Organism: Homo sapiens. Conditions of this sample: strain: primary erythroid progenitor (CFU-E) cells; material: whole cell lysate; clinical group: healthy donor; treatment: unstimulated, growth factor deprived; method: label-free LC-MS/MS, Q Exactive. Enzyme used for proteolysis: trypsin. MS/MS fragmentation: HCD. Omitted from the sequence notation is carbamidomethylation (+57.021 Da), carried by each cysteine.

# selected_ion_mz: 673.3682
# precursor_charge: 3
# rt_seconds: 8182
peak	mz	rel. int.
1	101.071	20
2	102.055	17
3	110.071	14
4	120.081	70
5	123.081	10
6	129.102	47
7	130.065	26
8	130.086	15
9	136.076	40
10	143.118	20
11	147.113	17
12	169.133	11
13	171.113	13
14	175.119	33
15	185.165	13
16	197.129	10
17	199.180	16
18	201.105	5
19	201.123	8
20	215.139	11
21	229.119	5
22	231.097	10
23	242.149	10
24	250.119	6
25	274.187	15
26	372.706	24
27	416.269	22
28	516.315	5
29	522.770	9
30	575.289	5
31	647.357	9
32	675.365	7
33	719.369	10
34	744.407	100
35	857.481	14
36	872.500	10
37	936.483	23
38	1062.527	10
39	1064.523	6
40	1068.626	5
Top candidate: FSKQEVITEVIPMLEVR
Estimated probability: 0.90
PTMs: none | Order not fixed by the main ion series: F1-V6, I7-E9, L14-E15
Annotated peaks:
m/z 744.41: y6
m/z 120.08: Imm-F
m/z 175.12: y1
m/z 372.71: y6 2+
m/z 101.07: Imm-Q
m/z 102.06: Imm-E
m/z 274.19: y2
m/z 857.48: y7
m/z 215.14: IT internal
m/z 197.13: IT-H2O internal
m/z 1062.53: b9
m/z 719.37: b6
m/z 231.10: TE internal
m/z 522.77: b9-H2O 2+
m/z 647.36: y5
m/z 201.12: EV-CO internal
m/z 516.32: y4
m/z 229.12: EV internal